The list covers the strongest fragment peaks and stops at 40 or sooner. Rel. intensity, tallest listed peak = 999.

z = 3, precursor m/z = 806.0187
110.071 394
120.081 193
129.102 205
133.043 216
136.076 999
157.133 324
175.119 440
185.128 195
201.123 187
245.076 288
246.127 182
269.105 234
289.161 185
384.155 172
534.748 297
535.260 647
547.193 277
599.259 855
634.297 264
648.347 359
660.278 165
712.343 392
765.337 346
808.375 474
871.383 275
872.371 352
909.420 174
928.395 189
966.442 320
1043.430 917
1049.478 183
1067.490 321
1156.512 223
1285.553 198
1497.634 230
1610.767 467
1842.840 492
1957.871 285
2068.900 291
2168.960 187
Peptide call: YGYIHMYDIETGTC(+57.02)IYM(+15.99)NR
How sure: 99%
Modified residues: carbamidomethylation on C14 and oxidation on M17
Molecular formula: C106H154N26O33S3
Calculated mass: 2415.0334 Da
Error: +0.4 ppm
Matched intensity: 67%
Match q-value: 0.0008
Fragment assignments:
110.071 394 H immonium
120.081 193 none
129.102 205 none
133.043 216 C(cam) immonium
136.076 999 Y immonium
157.133 324 none
175.119 440 y1
185.128 195 none
201.123 187 none
245.076 288 none
246.127 182 none
269.105 234 internal HM
289.161 185 y2
384.155 172 b3
534.748 297 none
535.260 647 y4-CH4SO
547.193 277 internal HMYD
599.259 855 y4
634.297 264 b5
648.347 359 y5-CH4SO
660.278 165 none
712.343 392 y5
765.337 346 b6
808.375 474 y6-CH4SO
871.383 275 none
872.371 352 y6
909.420 174 y7-CH4SO
928.395 189 b7
966.442 320 y8-CH4SO
1043.430 917 b8
1049.478 183 none
1067.490 321 y9-CH4SO
1156.512 223 b9
1285.553 198 b10
1497.634 230 none
1610.767 467 none
1842.840 492 none
1957.871 285 none
2068.900 291 none
2168.960 187 none

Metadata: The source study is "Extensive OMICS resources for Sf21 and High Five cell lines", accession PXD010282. Organisms in this study: Spodoptera frugiperda and Trichoplusia ni. The sample: strain: Sf21; material: cells; extract: tryptic peptides, high pH reversed-phase prefractionated; method: MaxQuant Andromeda peak list, HCD FTMS. Proteins were digested with trypsin. Where isotope peaks gave a fragment's charge, it was converted to its singly charged m/z.